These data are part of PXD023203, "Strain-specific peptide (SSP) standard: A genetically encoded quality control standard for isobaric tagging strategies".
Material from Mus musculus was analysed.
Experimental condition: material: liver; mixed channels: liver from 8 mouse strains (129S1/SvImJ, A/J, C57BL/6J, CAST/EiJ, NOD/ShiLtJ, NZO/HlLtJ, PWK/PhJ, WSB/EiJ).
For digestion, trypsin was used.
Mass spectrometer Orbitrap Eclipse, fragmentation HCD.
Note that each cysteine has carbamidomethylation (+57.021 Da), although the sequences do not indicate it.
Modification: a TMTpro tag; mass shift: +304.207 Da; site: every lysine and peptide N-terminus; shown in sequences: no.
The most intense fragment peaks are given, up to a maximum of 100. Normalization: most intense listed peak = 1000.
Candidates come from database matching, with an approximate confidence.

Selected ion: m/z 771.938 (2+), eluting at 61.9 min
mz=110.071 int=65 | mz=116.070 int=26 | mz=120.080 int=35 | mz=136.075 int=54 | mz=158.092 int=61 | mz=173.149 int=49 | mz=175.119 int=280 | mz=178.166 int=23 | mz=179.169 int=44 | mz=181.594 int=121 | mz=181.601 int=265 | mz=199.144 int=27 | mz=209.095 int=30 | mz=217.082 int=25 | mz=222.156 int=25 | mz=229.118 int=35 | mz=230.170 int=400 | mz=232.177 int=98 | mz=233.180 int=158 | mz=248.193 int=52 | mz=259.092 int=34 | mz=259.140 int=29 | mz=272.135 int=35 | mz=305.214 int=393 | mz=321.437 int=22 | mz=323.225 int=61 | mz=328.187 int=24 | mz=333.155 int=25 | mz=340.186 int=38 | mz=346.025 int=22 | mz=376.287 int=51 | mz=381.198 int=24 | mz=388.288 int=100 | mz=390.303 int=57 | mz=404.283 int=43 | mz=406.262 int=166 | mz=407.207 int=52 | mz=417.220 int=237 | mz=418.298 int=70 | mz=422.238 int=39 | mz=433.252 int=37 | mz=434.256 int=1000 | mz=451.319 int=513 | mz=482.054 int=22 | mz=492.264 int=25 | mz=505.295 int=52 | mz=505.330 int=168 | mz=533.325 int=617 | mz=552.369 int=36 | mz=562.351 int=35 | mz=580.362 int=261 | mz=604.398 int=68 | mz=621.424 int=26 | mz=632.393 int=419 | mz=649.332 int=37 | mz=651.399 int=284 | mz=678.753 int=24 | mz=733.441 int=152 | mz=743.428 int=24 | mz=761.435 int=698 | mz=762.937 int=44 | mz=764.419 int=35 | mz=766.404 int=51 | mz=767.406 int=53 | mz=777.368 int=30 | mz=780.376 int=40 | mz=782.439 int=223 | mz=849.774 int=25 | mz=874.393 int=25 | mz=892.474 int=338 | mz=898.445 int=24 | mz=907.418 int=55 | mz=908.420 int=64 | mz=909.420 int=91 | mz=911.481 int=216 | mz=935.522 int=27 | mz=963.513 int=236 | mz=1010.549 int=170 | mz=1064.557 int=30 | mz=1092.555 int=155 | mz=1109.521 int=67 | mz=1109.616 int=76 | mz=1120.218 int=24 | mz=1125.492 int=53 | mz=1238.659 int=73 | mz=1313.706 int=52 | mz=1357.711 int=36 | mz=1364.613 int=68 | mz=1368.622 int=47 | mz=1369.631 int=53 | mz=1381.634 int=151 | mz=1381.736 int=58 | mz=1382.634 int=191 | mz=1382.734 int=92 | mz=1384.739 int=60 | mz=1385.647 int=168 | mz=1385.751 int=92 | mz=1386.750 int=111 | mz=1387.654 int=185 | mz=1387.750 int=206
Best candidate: EVVEMAEK
Reliability: 99%
Mods: only the fixed ones; Formula: C55[13C]14H117N11[15N]4O21S; Cleavages seen: 7 of 7; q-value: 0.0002; Species: Mus musculus; Observed mass: 1541.861 Da; Residues whose order the peaks leave open: none
Peak assignments:
199.14 int VV
229.12 int VE
305.21 tag ion
328.19 int VVE
406.26 a1
434.26 b1
451.32 y1
505.33 a2
533.33 b2
562.35 y2-H2O
580.36 y2
604.40 a3
632.39 b3
651.40 y3
733.44 a4
743.43 b4-H2O
761.44 b4
762.94 prec-H2O++
782.44 y4
892.47 b5
911.48 y5
935.52 a6
963.51 b6
1010.55 y6
1064.56 a7
1092.56 b7
1109.62 y7